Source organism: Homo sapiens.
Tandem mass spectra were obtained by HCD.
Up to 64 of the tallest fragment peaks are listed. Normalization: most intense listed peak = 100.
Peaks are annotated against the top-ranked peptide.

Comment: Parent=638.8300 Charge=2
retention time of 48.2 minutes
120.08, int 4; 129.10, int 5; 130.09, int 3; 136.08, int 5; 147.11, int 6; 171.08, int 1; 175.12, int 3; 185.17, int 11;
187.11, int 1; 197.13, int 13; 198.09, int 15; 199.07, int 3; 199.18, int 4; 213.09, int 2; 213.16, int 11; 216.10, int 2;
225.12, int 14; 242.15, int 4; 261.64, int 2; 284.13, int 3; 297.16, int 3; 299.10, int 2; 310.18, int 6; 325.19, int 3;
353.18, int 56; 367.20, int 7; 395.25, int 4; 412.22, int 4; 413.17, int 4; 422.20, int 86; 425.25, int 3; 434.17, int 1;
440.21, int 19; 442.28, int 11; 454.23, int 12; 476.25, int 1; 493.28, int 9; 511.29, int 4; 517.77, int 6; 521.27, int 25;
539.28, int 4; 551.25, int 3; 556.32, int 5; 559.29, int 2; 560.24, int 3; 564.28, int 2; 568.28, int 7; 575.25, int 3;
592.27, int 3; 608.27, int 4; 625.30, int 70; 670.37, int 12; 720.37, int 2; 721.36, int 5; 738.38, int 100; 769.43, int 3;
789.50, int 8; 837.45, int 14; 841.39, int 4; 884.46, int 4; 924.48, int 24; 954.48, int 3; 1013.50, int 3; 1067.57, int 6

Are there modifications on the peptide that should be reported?
Yep: cyclisation to pyroglutamate on the N-terminus.

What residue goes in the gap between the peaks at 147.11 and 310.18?
That is a gap of 163.07, so it matches tyrosine (Y) (residue mass 163.06).

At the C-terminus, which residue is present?
Lysine [K].

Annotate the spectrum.
m/z 147.11: y1
m/z 310.18: y2
m/z 367.20: y3
m/z 454.23: y4
m/z 568.28: y5
m/z 625.30: y6
m/z 738.38: y7
m/z 837.45: y8
m/z 924.48: y9
m/z 225.12: b2
m/z 353.18: b3
m/z 440.21: b4
m/z 539.28: b5
m/z 129.10: y1-H2O
m/z 130.09: y1-NH3
m/z 551.25: y5-NH3
m/z 608.27: y6-NH3
m/z 720.37: y7-H2O
m/z 721.36: y7-NH3
m/z 517.77: y10-H2O^2
m/z 422.20: b4-H2O
m/z 521.27: b5-H2O
m/z 197.13: a2
m/z 325.19: a3
m/z 412.22: a4
m/z 511.29: a5
m/z 185.17: internal VL-CO
m/z 187.11: internal SV
m/z 198.09: internal QS-H2O
m/z 213.16: internal VL
m/z 216.10: internal QS
m/z 242.15: internal LQ
m/z 136.08: imm. Y

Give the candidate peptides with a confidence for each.
* [Gln->pyro-Glu]-QLQSVLGNSGYK, confident, 99%

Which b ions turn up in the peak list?
b2, b3, b4 and b5.

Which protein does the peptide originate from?
ATPase PAAT (PAAT, Q9H8K7), residues 224 to 235.

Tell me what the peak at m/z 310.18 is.
Peak m/z 310.18 -> y2: the last 2 residues (YK), charge 1+.